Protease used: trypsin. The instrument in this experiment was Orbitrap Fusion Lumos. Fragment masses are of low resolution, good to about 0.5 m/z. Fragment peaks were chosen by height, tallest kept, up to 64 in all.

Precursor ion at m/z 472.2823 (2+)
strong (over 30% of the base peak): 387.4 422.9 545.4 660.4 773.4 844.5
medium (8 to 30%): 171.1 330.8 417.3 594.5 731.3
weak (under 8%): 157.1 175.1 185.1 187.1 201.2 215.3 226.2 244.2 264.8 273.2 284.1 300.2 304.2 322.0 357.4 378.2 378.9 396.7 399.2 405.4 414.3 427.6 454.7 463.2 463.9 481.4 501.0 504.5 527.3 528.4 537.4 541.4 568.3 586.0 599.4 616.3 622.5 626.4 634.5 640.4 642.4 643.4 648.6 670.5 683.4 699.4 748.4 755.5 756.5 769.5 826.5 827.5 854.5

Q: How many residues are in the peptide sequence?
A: 8 residues.

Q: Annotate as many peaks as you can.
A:
  175.1 y1+
  304.2 y2+
  417.3 y3+
  545.4 y4+
  273.2 y4++
  660.4 y5+
  330.8 y5++
  773.4 y6+
  387.4 y6++
  844.5 y7+
  422.9 y7++
  171.1 b2+
  284.1 b3+
  640.4 b6+
  769.5 b7+
  157.1 y1-H2O+
  528.4 y4-NH3+
  643.4 y5-NH3+
  756.5 y6-NH3+
  827.5 y7-NH3+

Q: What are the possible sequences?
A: VALDKLER [secure]

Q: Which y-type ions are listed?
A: y1, y2, y3, y4, y5, y6 and y7.